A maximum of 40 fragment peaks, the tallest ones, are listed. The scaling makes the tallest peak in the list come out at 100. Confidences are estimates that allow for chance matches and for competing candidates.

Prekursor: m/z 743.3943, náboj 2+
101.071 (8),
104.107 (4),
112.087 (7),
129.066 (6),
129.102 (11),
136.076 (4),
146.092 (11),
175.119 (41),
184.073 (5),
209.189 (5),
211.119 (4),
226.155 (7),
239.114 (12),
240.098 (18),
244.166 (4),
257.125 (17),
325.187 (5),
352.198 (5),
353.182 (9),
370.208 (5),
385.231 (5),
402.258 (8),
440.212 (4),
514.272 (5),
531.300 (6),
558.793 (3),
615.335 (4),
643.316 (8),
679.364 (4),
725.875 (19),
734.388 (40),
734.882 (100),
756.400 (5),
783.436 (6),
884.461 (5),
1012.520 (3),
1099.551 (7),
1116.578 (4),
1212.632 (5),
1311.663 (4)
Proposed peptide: QQLSQQLEEARR
Chance of being right: 0.99
Theoretical neutral mass: 1484.7696 Da | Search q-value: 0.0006 | Neutral mass: 1484.774 Da | Residues the ladder does not order: S4-E8, A10-R11
Assignments: 101.07 = a(1); 112.09 = R-NH3 immonium; 175.12 = y(1); 239.11 = b(2)-H2O; 240.10 = b(2)-NH3; 257.13 = b(2); 352.20 = b(3)-H2O; 353.18 = b(3)-NH3; 370.21 = b(3); 385.23 = y(3)-NH3; 402.26 = y(3); 440.21 = b(4)-NH3; 514.27 = y(4)-NH3; 531.30 = y(4); 558.79 = y(9) 2+; 615.34 = y(10) 2+; 643.32 = y(5)-NH3; 679.36 = y(11) 2+; 734.39 = prec-H2O 2+; 734.88 = prec-NH3 2+; 756.40 = y(6)-NH3; 884.46 = y(7)-NH3; 1012.52 = y(8)-NH3; 1099.55 = y(9)-NH3; 1116.58 = y(9); 1212.63 = y(10)-NH3; 1311.66 = b(11)

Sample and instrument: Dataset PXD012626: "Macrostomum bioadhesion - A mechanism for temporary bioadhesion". The sample originates from Macrostomum lignano. The sample: strain: DV1. Digestion enzyme: trypsin. Run on Q Exactive, fragmented with HCD.